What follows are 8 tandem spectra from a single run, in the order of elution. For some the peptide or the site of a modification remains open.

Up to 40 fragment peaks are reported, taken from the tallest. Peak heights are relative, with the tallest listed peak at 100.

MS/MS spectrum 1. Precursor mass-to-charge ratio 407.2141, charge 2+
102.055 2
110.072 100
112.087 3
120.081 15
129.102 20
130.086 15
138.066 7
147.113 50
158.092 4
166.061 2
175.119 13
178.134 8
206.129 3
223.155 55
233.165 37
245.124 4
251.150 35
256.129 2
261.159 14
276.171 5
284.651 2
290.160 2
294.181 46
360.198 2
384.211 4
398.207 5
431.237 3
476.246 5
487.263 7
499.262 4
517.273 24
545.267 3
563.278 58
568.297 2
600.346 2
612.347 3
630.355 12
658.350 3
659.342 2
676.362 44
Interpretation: HLSS(fo)VSR 80%; alternatively another sequence or form 20%
Peak labels:
m/z 110.072: imm(H)
m/z 112.087: imm(R-NH3)
m/z 158.092: y1-NH3
m/z 175.119: y1
m/z 223.155: a2
m/z 245.124: y2-NH3
m/z 251.150: b2
m/z 398.207: precursor-H2O²⁺
m/z 476.246: y4
m/z 545.267: y5-H2O
m/z 563.278: y5
m/z 658.350: y6-H2O
m/z 659.342: y6-NH3
m/z 676.362: y6

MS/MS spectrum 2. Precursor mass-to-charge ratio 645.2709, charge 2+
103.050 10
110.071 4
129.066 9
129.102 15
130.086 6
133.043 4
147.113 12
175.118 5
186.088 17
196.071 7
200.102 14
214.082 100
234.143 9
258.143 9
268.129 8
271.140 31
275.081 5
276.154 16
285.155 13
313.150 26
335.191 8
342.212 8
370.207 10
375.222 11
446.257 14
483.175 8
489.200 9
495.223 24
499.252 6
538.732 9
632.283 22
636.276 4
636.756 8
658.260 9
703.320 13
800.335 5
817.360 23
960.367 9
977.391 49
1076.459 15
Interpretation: (fo)-GQVC(cam)NAHC(cam)TSK 90%
Precursor mass error: -1.2 ppm
Peak labels:
m/z 110.071: imm(H)
m/z 129.102: y1-H2O
m/z 130.086: y1-NH3
m/z 133.043: imm(C(cam))
m/z 147.113: y1
m/z 186.088: a2
m/z 196.071: b2-H2O
m/z 214.082: b2
m/z 234.143: y2
m/z 275.081: int. C(cam)N
m/z 285.155: a3
m/z 313.150: b3
m/z 335.191: y3
m/z 483.175: int. C(cam)NAH
m/z 489.200: y8²⁺
m/z 495.223: y4
m/z 538.732: y9²⁺
m/z 632.283: y5
m/z 636.756: precursor-NH3²⁺
m/z 658.260: b6
m/z 703.320: y6
m/z 800.335: y7-NH3
m/z 817.360: y7
m/z 960.367: y8-NH3
m/z 977.391: y8
m/z 1076.459: y9

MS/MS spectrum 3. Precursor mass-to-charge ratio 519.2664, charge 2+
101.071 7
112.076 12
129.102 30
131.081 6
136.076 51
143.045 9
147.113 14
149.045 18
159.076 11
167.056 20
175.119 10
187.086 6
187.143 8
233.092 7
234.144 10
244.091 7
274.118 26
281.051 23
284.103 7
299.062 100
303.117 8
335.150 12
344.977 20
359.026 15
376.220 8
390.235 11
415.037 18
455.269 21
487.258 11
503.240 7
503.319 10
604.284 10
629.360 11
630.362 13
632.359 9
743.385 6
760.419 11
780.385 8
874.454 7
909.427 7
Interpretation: YNQELK(fo)SK 80%; alternatively YNQELKS(fo)K 5%
Same sequence; the site is what is uncertain.
Peak labels under the best match:
m/z 101.071: imm(Q)
m/z 129.102: y1-H2O
m/z 136.076: imm(Y)
m/z 147.113: y1
m/z 234.144: y2
m/z 390.235: y3
m/z 503.319: y4
m/z 632.359: y5
m/z 743.385: y6-NH3
m/z 760.419: y6
m/z 874.454: y7

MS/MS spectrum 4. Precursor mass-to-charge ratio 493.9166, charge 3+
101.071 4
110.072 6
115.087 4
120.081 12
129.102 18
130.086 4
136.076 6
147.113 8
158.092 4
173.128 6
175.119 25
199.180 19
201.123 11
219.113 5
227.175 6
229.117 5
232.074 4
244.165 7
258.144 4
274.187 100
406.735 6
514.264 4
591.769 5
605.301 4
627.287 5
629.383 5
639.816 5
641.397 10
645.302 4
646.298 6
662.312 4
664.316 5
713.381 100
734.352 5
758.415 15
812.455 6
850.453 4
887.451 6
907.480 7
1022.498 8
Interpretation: IIAC(cam)DGGGGALGH(cam)PK 65%; alternatively another sequence or form 35%
Peak labels:
m/z 110.072: imm(H)
m/z 129.102: y1-H2O
m/z 130.086: y1-NH3
m/z 147.113: y1
m/z 199.180: a2
m/z 227.175: b2
m/z 244.165: y2
m/z 591.769: y12²⁺
m/z 627.287: y13²⁺
m/z 850.453: y9
m/z 907.480: y10
m/z 1022.498: y11

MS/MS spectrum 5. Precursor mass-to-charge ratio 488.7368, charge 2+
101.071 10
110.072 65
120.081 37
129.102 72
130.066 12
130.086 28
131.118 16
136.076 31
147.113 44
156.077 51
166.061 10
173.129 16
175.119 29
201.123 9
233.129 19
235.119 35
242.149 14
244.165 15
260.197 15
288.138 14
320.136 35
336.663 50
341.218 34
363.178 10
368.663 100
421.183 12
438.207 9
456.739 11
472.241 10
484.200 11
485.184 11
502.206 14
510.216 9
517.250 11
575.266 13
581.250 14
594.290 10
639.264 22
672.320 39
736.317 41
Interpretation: (fo)-LVPHQM(ox)AH 85%; alternatively another sequence or form 15%
Precursor mass error: -0.6 ppm
Peak labels:
m/z 101.071: imm(Q)
m/z 110.072: imm(H)
m/z 156.077: y1
m/z 288.138: y5-CH4SO²⁺
m/z 320.136: y5²⁺
m/z 336.663: y6-CH4SO²⁺
m/z 363.178: int. PHQ
m/z 368.663: y6²⁺
m/z 438.207: y4-CH4SO
m/z 456.739: precursor-CH4SO²⁺
m/z 485.184: y4-NH3
m/z 502.206: y4
m/z 575.266: y5-CH4SO
m/z 581.250: int. PHQM(ox)A
m/z 639.264: y5
m/z 672.320: y6-CH4SO
m/z 736.317: y6

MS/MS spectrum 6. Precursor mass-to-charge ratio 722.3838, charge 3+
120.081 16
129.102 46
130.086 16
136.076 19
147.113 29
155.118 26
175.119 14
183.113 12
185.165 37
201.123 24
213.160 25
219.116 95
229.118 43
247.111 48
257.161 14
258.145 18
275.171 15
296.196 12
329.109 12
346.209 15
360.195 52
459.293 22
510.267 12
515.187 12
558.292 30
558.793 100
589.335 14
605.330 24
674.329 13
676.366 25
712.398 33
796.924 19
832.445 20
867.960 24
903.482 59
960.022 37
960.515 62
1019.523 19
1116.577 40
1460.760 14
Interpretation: M(ox)VLAAAGGVEH(cam)QQLLDLAQK 30%; alternatively another sequence or form 70%
Peak labels:
m/z 129.102: y1-H2O
m/z 130.086: y1-NH3
m/z 147.113: y1
m/z 183.113: b2-CH4SO
m/z 185.165: int. VL-CO
m/z 201.123: int. VE-CO
m/z 213.160: int. VL
m/z 219.116: a2
m/z 229.118: int. VE
m/z 247.111: b2
m/z 257.161: y2-H2O
m/z 258.145: y2-NH3
m/z 275.171: y2
m/z 296.196: b3-CH4SO
m/z 346.209: y3
m/z 360.195: b3
m/z 459.293: y4
m/z 674.329: b13-H2O²⁺
m/z 796.924: y14²⁺
m/z 832.445: y15²⁺
m/z 867.960: y16²⁺
m/z 903.482: y17²⁺
m/z 960.022: y18²⁺
m/z 960.515: y18²⁺+i

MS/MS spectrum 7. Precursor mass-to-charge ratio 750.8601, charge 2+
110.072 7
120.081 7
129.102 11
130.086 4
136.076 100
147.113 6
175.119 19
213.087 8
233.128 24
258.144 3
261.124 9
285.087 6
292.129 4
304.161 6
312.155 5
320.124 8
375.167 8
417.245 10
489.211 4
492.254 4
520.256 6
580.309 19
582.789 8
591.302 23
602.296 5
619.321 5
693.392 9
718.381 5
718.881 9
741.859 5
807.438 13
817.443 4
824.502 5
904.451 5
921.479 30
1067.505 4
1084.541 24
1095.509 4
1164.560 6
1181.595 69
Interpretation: (fo)-QYPYNNLYLER 85%; alternatively another sequence or form 15%
Precursor mass error: +0.8 ppm
Peak labels:
m/z 136.076: imm(Y)
m/z 175.119: y1
m/z 233.128: int. YP-CO
m/z 261.124: int. YP
m/z 292.129: a2
m/z 304.161: y2
m/z 320.124: b2
m/z 375.167: int. PYN
m/z 417.245: y3
m/z 489.211: int. PYNN
m/z 580.309: y4
m/z 582.789: y9-NH3²⁺
m/z 591.302: y9²⁺
m/z 602.296: int. PYNNL
m/z 693.392: y5
m/z 741.859: precursor-H2O²⁺
m/z 807.438: y6
m/z 904.451: y7-NH3
m/z 921.479: y7
m/z 1084.541: y8
m/z 1164.560: y9-NH3
m/z 1181.595: y9

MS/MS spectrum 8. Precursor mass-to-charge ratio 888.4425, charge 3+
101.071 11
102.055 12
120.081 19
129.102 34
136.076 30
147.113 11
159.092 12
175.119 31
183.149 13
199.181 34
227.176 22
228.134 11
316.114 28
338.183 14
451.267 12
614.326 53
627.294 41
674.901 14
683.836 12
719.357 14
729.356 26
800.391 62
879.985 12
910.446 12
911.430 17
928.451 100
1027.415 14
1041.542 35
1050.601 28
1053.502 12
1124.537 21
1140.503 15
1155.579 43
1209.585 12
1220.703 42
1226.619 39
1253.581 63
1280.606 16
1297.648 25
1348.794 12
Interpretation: LLNN(-nh3)GDKWEAEIAANIQADYLYR 35%; alternatively LLN(-nh3)NGDKWEAEIAANIQADYLYR 35%; alternatively another sequence or form 30%
Same sequence; the site is what is uncertain.
Peak labels under the best match:
m/z 101.071: imm(Q)
m/z 102.055: imm(E)
m/z 136.076: imm(Y)
m/z 159.092: imm(W)
m/z 175.119: y1
m/z 199.181: a2
m/z 227.176: b2
m/z 228.134: int. LN
m/z 338.183: y2
m/z 451.267: y3
m/z 614.326: y4
m/z 627.294: b11²⁺
m/z 683.836: b12²⁺
m/z 719.357: b13²⁺
m/z 729.356: y5
m/z 800.391: y6
m/z 910.446: y7-H2O
m/z 911.430: y7-NH3
m/z 928.451: y7
m/z 1041.542: y8
m/z 1053.502: b9
m/z 1124.537: b10
m/z 1155.579: y9
m/z 1209.585: y10-NH3
m/z 1226.619: y10
m/z 1253.581: b11
m/z 1297.648: y11

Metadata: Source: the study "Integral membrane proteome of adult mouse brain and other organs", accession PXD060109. This sample is of Mus musculus origin. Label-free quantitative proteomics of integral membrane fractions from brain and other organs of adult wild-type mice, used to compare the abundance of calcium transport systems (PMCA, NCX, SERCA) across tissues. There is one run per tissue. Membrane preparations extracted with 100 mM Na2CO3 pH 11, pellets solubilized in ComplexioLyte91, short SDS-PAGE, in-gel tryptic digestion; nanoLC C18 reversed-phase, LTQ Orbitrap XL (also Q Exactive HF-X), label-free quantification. Conditions of this sample: genotype: wild type; material: heart; extract: integral membrane fraction (carbonate-extracted); time: adult. Proteins were cut into peptides with trypsin.